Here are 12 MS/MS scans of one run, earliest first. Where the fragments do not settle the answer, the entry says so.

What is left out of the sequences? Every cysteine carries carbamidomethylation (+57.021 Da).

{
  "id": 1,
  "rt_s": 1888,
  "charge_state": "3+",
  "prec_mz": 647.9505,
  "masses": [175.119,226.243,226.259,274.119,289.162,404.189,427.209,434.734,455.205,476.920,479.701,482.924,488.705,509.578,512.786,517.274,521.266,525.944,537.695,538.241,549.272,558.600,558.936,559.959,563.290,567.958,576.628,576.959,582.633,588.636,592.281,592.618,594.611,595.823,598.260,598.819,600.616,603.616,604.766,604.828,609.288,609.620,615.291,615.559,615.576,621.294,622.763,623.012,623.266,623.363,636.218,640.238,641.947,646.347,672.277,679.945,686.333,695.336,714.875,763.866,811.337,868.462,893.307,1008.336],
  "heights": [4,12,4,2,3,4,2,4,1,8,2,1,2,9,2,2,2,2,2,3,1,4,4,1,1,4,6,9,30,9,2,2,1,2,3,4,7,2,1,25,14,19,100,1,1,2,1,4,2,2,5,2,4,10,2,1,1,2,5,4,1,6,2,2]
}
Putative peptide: S[+79.9663]TFHT[+79.9663]PSRPIHTGTSR
Reliability: 75%
Not ruled out: ST[+79.9663]FHT[+79.9663]PSRPIHTGTSR [15%]
The peaks do not settle the modification site.
Labelled peaks for the leading candidate: 175.119 (y1); 434.734 (y8 2+); 455.205 (b4-H3PO4); 488.705 (b8-H3PO4 2+); 509.578 (y13 3+); 512.786 (y9 2+); 521.266 (y5); 537.695 (b8 2+); 558.600 (y14 3+); 558.936 (y14 3+ iso1); 592.281 (y15 3+); 592.618 (y15 3+ iso1); 595.823 (y11-H2O 2+); 604.828 (y11 2+); 615.291 (precursor-H3PO4 3+); 636.218 (b5-H3PO4); 641.947 (precursor-H2O 3+); 646.347 (y12-H3PO4 2+); 686.333 (y12-H2O 2+); 695.336 (y12 2+); 714.875 (y13-H3PO4 2+); 763.866 (y13 2+); 868.462 (y8)

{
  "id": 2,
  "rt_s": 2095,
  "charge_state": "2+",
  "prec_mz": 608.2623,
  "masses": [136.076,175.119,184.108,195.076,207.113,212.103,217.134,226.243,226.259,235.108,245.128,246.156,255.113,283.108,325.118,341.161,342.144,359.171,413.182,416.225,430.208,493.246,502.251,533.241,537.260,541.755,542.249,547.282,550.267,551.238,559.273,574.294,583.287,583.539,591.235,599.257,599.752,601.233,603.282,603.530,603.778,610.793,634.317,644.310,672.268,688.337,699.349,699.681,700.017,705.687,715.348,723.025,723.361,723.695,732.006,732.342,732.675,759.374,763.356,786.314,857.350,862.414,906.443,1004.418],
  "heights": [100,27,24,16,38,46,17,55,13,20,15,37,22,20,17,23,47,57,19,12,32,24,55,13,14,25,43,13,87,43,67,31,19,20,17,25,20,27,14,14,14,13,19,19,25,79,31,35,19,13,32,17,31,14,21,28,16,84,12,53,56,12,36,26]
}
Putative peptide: NPFANASTS[+79.9663]AR
Reliability: 90%
Not ruled out: NPFANAST[+79.9663]SAR [5%]
The peaks do not settle the modification site.
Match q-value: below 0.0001
Labelled peaks for the leading candidate: 175.119 (y1); 184.108 (a2); 195.076 (b2-NH3); 212.103 (b2); 217.134 (internal PF-CO); 245.128 (internal PF); 246.156 (y2); 341.161 (b3-H2O); 342.144 (b3-NH3); 359.171 (b3); 413.182 (b4-NH3); 416.225 (y4-H3PO4); 430.208 (b4); 502.251 (y10-H3PO4 2+); 551.238 (y10 2+); 559.273 (precursor-H3PO4 2+); 574.294 (y6-H3PO4); 599.257 (precursor-H2O 2+); 599.752 (precursor-NH3 2+); 601.233 (y5); 672.268 (y6); 688.337 (y7-H3PO4); 759.374 (y8-H3PO4); 786.314 (y7); 857.350 (y8); 906.443 (y9-H3PO4); 1004.418 (y9)

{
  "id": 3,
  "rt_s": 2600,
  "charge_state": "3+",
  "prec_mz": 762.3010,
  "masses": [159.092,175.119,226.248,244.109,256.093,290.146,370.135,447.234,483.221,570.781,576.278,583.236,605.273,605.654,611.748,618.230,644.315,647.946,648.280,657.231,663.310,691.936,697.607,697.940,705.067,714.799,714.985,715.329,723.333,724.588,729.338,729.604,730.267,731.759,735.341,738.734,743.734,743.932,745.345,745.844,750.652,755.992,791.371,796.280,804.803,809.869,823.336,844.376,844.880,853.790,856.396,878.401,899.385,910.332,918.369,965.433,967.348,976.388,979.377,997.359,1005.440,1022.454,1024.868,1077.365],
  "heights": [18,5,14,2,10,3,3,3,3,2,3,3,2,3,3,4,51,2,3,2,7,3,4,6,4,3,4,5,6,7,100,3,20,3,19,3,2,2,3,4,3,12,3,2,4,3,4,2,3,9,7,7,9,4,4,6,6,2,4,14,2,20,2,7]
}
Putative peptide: S[+79.9663]PADHGSSGGSGWGSSQSEGGWK
Reliability: 65%
Not ruled out: SPADHGS[+79.9663]SGGSGWGSSQSEGGWK [10%]; SPADHGSS[+79.9663]GGSGWGSSQSEGGWK [10%]; SPADHGSSGGS[+79.9663]GWGSSQSEGGWK [5%]
The peaks do not settle the modification site.
Labelled peaks for the leading candidate: 159.092 (imm(W)); 447.234 (y4); 483.221 (y9 2+); 576.278 (y5); 583.236 (b13-H3PO4 2+); 611.748 (b14-H3PO4 2+); 663.310 (y6); 791.371 (y7); 878.401 (y8); 965.433 (y9); 1022.454 (y10); 1077.365 (b12)

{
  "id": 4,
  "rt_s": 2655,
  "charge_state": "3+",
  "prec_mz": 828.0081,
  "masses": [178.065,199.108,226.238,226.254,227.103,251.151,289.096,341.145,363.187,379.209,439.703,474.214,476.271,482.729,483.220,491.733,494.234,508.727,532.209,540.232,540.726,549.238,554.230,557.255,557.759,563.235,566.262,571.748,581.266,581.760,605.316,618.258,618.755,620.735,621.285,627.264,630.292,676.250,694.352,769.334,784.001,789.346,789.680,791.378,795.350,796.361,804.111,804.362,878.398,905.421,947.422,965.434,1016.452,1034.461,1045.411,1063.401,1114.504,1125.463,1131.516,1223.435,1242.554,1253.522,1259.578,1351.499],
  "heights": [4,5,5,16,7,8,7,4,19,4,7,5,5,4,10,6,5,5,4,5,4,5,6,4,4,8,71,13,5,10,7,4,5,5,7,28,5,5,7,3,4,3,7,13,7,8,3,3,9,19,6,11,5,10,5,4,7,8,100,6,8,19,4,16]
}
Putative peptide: IHQDSLS[+79.9663]DSCQPENGEEISEK
Reliability: 98%
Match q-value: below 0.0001
Labelled peaks: 199.108 (internal PE-CO); 227.103 (internal PE); 251.151 (b2); 289.096 (internal CQ); 341.145 (internal PEN); 363.187 (y3); 379.209 (b3); 439.703 (b8-H3PO4 2+); 476.271 (y4); 483.220 (b9-H3PO4 2+); 494.234 (b4); 508.727 (y9-H2O 2+); 532.209 (b9 2+); 557.255 (y10-H2O 2+); 557.759 (y10-H2O 2+ iso1); 563.235 (b10-H3PO4 2+); 566.262 (y10 2+); 581.266 (b5); 605.316 (y5); 621.285 (y11-H2O 2+); 627.264 (b11-H3PO4 2+); 630.292 (y11 2+); 676.250 (b11 2+); 694.352 (b6); 791.378 (y7); 795.350 (precursor-H3PO4 3+); 878.398 (b8-H3PO4); 905.421 (y8); 965.434 (b9-H3PO4); 1016.452 (y9-H2O); 1034.461 (y9); 1063.401 (b9); 1125.463 (b10-H3PO4); 1131.516 (y10); 1223.435 (b10); 1242.554 (y11-NH3); 1253.522 (b11-H3PO4); 1259.578 (y11); 1351.499 (b11)

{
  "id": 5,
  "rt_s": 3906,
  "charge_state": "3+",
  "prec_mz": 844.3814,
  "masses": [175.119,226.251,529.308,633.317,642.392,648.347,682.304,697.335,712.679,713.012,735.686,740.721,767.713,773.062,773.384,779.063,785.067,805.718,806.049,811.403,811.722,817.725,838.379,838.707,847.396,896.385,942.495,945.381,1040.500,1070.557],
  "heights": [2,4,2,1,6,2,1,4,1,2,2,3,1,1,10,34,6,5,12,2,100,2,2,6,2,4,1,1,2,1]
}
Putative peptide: DLS[+79.9663]RGEATLDRS[+79.9663]QGQDLGPVTR
Reliability: 75%
Not ruled out: DLSRGEAT[+79.9663]LDRS[+79.9663]QGQDLGPVTR [15%]
The peaks do not settle the modification site.
Labelled peaks for the leading candidate: 175.119 (y1); 529.308 (y5); 642.392 (y6); 648.347 (y12-H3PO4 2+); 682.304 (b12-H3PO4 2+); 697.335 (y12 2+); 712.679 (y19 3+); 713.012 (y19 3+ iso1); 811.722 (precursor-H3PO4 3+); 838.379 (precursor-H2O 3+); 838.707 (precursor-NH3 3+); 896.385 (b16-H3PO4 2+); 942.495 (y9); 945.381 (b16 2+); 1040.500 (b10-H3PO4); 1070.557 (y10)

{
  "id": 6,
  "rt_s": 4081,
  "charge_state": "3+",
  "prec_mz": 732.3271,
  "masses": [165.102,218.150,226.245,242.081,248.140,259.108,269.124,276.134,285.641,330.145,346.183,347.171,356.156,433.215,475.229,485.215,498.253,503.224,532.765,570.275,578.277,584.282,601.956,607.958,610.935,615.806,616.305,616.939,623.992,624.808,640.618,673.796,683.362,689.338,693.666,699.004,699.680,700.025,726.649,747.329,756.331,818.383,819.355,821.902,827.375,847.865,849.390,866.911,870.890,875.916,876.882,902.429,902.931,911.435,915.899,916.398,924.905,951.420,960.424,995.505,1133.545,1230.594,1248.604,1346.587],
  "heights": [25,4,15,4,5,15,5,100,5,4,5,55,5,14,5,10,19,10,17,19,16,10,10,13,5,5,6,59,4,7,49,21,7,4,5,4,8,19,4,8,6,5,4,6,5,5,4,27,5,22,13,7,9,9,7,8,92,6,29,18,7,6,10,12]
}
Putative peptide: FQAPGGGSFPSS[+79.9663]PSQIHSGGGR
Reliability: 95%
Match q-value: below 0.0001
Labelled peaks: 248.140 (a2); 259.108 (b2-NH3); 269.124 (internal PGGG); 276.134 (b2); 285.641 (y6 2+); 330.145 (b3-NH3); 346.183 (y4); 347.171 (b3); 356.156 (internal PGGGS); 433.215 (y5); 498.253 (y10 2+); 503.224 (internal PGGGSF); 532.765 (y11-H3PO4 2+); 570.275 (y6); 616.939 (y19 3+); 624.808 (y13-H3PO4 2+); 640.618 (y20 3+); 673.796 (y13 2+); 683.362 (y7); 726.649 (precursor-NH3 3+); 747.329 (y14 2+); 819.355 (y16 2+); 847.865 (y17 2+); 849.390 (b9); 875.916 (y19-H3PO4 2+); 911.435 (y20-H3PO4 2+); 915.899 (y19-H2O 2+); 916.398 (b18-H2O 2+); 924.905 (y19 2+); 951.420 (y20-H2O 2+); 960.424 (y20 2+); 995.505 (y10); 1248.604 (y13-H3PO4); 1346.587 (y13)

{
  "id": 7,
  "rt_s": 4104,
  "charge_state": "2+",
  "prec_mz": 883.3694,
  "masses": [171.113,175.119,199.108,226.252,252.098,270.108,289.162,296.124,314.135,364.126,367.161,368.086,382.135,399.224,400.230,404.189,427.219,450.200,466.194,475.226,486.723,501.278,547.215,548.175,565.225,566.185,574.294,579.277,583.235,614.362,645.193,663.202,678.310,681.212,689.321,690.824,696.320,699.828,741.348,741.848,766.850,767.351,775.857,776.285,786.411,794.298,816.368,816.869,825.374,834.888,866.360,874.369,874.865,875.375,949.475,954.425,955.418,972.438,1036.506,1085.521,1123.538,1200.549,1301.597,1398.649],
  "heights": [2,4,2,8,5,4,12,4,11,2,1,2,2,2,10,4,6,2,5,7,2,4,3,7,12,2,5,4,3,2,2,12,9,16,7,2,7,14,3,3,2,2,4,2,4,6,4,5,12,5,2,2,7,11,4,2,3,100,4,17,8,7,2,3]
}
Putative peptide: [+42.0106]-GST[+79.9663]PTDLPGEDVADNR
Reliability: 90%
Not ruled out: [+42.0106]-GS[+79.9663]TPTDLPGEDVADNR [5%]
The peaks do not settle the modification site.
Protein match: NADP-dependent malic enzyme 2 (NADP-ME2, Q9LYG3)
Taxon: Arabidopsis thaliana
Labelled peaks for the leading candidate: 171.113 (internal VA); 175.119 (y1); 199.108 (internal PT); 270.108 (b3-H3PO4); 289.162 (y2); 296.124 (internal PTD-H2O); 314.135 (internal PTD); 367.161 (b4-H3PO4); 368.086 (b3); 404.189 (y3); 427.219 (internal PTDL); 475.226 (y4); 486.723 (y9 2+); 548.175 (b5-H2O); 566.185 (b5); 574.294 (y5); 583.235 (b6-H3PO4); 663.202 (b6-H2O); 681.212 (b6); 689.321 (y6); 690.824 (y13-H2O 2+); 696.320 (b7-H3PO4); 699.828 (y13 2+); 741.348 (y14-H3PO4 2+); 741.848 (y14-H3PO4 2+ iso1); 776.285 (b7-H2O); 794.298 (b7); 874.369 (precursor-H2O 2+); 954.425 (y9-H2O); 955.418 (y9-NH3); 972.438 (y9); 1085.521 (y10); 1200.549 (y11); 1301.597 (y12); 1398.649 (y13)

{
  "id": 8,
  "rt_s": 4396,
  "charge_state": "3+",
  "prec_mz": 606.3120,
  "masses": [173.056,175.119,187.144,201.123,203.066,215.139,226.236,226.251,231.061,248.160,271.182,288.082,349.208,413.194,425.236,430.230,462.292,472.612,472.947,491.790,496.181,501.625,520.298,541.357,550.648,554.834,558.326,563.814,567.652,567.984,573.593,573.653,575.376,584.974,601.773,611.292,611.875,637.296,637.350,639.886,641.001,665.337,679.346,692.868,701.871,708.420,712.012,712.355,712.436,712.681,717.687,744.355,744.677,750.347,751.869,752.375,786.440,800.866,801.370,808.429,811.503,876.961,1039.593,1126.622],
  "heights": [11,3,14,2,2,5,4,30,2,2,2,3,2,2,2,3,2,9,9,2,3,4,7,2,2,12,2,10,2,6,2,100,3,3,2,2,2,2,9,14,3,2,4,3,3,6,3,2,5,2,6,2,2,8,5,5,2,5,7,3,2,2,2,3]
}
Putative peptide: S[+79.9663]FSHGLPVTGNVPLRR
Reliability: 65%
Not ruled out: SFS[+79.9663]HGLPVTGNVPLRR [25%]
The peaks do not settle the modification site.
Labelled peaks for the leading candidate: 175.119 (y1); 271.182 (y4 2+); 472.612 (y13 3+); 472.947 (y13 3+ iso1); 501.625 (y14 3+); 541.357 (y4); 550.648 (y15 3+); 554.834 (y10 2+); 573.653 (precursor-H3PO4 3+); 611.292 (b6-H3PO4); 639.886 (y12 2+); 708.420 (y13 2+)

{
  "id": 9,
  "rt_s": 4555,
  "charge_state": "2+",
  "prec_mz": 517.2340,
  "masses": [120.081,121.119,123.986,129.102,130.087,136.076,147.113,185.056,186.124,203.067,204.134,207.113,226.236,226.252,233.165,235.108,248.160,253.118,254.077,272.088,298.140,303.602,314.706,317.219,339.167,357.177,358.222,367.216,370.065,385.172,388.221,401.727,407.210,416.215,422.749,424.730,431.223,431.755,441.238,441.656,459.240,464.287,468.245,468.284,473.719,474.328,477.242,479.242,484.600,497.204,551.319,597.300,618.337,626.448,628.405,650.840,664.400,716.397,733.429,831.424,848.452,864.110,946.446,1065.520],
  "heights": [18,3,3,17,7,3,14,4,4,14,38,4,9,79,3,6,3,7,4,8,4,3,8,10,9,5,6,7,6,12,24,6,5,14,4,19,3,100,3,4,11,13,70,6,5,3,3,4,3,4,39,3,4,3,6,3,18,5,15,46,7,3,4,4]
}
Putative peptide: SS[+79.9663]VESFLGK
Reliability: 98%
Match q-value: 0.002
Labelled peaks: 120.081 (imm(F)); 129.102 (y1-H2O); 130.087 (y1-NH3); 147.113 (y1); 186.124 (y2-H2O); 204.134 (y2); 317.219 (y3); 385.172 (b4-H3PO4); 424.730 (y8-H3PO4 2+); 464.287 (y4); 468.245 (precursor-H3PO4 2+); 473.719 (y8 2+); 551.319 (y5); 848.452 (y8-H3PO4)

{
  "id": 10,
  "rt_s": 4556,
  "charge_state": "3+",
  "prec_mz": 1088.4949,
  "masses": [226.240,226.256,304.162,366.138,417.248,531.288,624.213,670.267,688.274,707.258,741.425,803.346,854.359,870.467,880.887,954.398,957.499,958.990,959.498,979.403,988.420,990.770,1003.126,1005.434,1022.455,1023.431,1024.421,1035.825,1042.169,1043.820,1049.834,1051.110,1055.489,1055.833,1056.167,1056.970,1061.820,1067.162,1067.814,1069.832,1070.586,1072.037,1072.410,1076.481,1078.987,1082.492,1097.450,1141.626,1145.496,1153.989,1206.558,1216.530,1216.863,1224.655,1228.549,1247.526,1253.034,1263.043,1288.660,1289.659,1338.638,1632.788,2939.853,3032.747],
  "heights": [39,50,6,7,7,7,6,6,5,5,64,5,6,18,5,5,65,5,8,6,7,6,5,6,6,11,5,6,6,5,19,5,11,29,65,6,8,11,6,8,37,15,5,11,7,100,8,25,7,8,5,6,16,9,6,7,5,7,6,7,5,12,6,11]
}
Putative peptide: ESYDETKTS[+79.9663]PEKGVENTM[+15.9949]ALSEPINIER
Reliability: 95%
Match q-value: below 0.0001
Labelled peaks: 304.162 (y2); 417.248 (y3); 531.288 (y4); 624.213 (b5); 707.258 (b6-H2O); 741.425 (y6); 870.467 (y7); 954.398 (b8); 957.499 (y8); 958.990 (y17 2+); 959.498 (y17 2+ iso1); 979.403 (b17-H2O 2+); 988.420 (b17 2+); 1023.431 (b9-H3PO4); 1055.833 (precursor-H3PO4 3+); 1056.167 (precursor-H3PO4 3+ iso1); 1067.162 (precursor-CH4SO 3+); 1070.586 (y9); 1072.037 (y19 2+); 1082.492 (precursor-H2O 3+); 1097.450 (b19 2+); 1141.626 (y10); 1153.989 (b20 2+); 1224.655 (y11-CH4SO); 1288.660 (y11); 1289.659 (y11 iso1); 1632.788 (y14)

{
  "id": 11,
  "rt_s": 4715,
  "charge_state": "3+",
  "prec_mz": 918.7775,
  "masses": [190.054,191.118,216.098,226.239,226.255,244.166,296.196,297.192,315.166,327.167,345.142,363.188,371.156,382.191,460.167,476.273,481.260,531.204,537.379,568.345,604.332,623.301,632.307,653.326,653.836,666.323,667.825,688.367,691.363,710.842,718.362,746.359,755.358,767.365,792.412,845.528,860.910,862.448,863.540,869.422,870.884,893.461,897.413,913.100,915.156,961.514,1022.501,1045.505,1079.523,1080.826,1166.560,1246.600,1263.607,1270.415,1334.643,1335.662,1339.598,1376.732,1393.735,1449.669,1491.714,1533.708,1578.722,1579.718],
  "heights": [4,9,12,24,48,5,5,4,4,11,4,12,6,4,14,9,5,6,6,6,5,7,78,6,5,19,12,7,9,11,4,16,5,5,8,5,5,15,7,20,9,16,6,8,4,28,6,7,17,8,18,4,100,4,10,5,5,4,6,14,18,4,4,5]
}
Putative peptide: AS[+79.9663]SVKIPVVSQEDAPSGETTSQLSEK
Reliability: 55%
Not ruled out: ASS[+79.9663]VKIPVVSQEDAPSGETTSQLSEK [40%]
The peaks do not settle the modification site.
Labelled peaks for the leading candidate: 216.098 (internal SQ); 296.196 (internal PVV); 315.166 (internal VSQ); 327.167 (b4-H3PO4); 345.142 (internal SQE); 363.188 (y3); 371.156 (internal DAPS); 382.191 (b7 2+); 460.167 (internal SQED); 476.273 (y4); 481.260 (b9 2+); 568.345 (b6-H3PO4); 604.332 (y5); 623.301 (y12-H2O 2+); 632.307 (y12 2+); 653.326 (b12 2+); 666.323 (b6); 667.825 (y13 2+); 691.363 (y6); 710.842 (b13 2+); 746.359 (b14 2+); 792.412 (y7); 862.448 (b8); 863.540 (b9-H3PO4); 893.461 (y8); 897.413 (y17 2+); 913.100 (precursor-NH3 3+); 961.514 (b9); 1022.501 (y9); 1079.523 (y10); 1166.560 (y11); 1263.607 (y12); 1334.643 (y13); 1393.735 (b14-H3PO4); 1449.669 (y14); 1491.714 (b14); 1578.722 (y15); 1579.718 (y15 iso1)

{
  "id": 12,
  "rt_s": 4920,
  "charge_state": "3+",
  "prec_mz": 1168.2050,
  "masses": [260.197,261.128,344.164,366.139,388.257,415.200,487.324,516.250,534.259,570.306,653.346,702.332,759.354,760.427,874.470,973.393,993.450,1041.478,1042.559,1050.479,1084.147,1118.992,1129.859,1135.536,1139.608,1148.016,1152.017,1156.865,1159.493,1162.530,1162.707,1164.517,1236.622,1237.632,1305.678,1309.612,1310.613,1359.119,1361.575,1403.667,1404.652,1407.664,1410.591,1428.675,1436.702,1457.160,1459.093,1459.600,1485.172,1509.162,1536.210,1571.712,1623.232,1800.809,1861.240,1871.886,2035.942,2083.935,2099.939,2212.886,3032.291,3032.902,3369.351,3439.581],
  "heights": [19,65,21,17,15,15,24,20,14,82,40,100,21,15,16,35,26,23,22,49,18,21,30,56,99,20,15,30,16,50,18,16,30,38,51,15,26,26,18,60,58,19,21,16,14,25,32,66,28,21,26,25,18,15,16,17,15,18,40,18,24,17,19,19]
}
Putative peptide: M[+15.9949]LTATGPVGQTHWTDSTANNPS[+79.9663]PPANSADVQLK
Reliability: 90%
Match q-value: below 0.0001
Labelled peaks: 260.197 (y2); 261.128 (b2); 344.164 (b3-H2O); 388.257 (y3); 415.200 (b4-H2O); 487.324 (y4); 516.250 (b5-H2O); 534.259 (b5); 570.306 (y11 2+); 653.346 (y13-H3PO4 2+); 702.332 (y13 2+); 759.354 (y14 2+); 760.427 (y7); 874.470 (y8); 993.450 (b19 2+); 1041.478 (b20-H2O 2+); 1042.559 (y10); 1050.479 (b20 2+); 1135.536 (precursor-H3PO4 3+); 1139.608 (y11); 1162.530 (precursor-NH3 3+); 1305.678 (y13-H3PO4); 1309.612 (y25-H3PO4 2+); 1403.667 (y13); 1407.664 (y27-H3PO4 2+); 1485.172 (y28 2+); 1800.809 (b17); 2035.942 (b20-CH4SO); 2099.939 (b20)

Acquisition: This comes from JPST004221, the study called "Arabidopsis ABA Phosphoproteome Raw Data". Sampled organism(s): Arabidopsis thaliana. Experimental condition: strain: Col-0; genotype: wild type; material: root; treatment: abscisic acid (ABA); dose: 50 µM; time: 0 min; extract: phosphopeptide enrichment (HAMMOC). Protein cleavage by trypsin. Peptides were fragmented with HCD and the spectra were recorded on Q Exactive.